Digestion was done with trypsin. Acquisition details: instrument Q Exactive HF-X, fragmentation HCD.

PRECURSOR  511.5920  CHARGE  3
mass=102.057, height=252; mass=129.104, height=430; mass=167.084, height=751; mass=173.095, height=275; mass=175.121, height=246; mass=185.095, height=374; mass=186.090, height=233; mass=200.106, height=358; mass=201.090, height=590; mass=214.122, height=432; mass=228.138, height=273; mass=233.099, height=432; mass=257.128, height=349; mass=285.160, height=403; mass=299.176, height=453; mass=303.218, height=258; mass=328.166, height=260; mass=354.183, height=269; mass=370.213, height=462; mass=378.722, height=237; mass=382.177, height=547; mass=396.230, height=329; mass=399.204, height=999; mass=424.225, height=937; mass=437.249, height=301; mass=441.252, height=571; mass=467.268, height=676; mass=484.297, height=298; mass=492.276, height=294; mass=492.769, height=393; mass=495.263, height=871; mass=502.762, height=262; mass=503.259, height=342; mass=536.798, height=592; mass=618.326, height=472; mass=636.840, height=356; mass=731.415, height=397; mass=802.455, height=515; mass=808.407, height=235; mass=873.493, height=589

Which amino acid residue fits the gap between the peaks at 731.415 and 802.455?
Difference 71.040, in line with alanine (A) (residue mass 71.037).

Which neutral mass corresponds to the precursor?
1531.754 Da, the result of (m/z minus 1.00728) times 3.

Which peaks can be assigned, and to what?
[(175.121, "y1"), (303.218, "y2"), (618.326, "y5"), (731.415, "y6"), (802.455, "y7"), (873.493, "y8"), (437.249, "y8++"), (536.798, "y10++"), (636.840, "y12++"), (492.276, "y9-H2O++"), (492.769, "y9-NH3++"), (102.057, "a1"), (233.099, "a2")]

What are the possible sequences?
1. EMAEAQAALDAEKR	0.99

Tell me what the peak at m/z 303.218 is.
The ion y2 gives the peak at m/z 303.218; it corresponds to the last 2 residues (KR), charge 1+.